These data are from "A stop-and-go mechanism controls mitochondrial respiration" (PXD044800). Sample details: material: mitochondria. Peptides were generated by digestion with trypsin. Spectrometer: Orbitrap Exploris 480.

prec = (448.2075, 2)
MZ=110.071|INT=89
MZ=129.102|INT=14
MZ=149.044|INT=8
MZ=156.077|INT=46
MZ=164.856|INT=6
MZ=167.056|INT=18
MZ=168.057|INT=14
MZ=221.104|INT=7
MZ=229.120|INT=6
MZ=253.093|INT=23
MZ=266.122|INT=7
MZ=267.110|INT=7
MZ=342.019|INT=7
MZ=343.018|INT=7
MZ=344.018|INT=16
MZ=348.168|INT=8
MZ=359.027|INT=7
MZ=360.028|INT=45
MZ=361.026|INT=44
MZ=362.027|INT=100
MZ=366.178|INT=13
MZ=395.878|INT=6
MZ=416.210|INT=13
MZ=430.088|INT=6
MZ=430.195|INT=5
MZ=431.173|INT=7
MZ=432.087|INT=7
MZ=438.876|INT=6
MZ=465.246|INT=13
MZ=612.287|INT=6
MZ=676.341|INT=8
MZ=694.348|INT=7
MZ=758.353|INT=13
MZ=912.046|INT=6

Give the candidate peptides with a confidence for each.
HDLVM[+15.9949]QH
P(correct): 0.99

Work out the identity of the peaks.
y1 156.077; y3 431.173; y6 758.353; b2 253.093; b3 366.178; b4 465.246; b5 612.287; y2-NH3 267.110; b3-H2O 348.168; b6-CH4SO 676.341; precursor-CH4SO++ 416.210; immonium H 110.071

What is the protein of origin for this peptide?
Mitochondrial escape protein 2 (YME2, P32843), residues 394 to 400.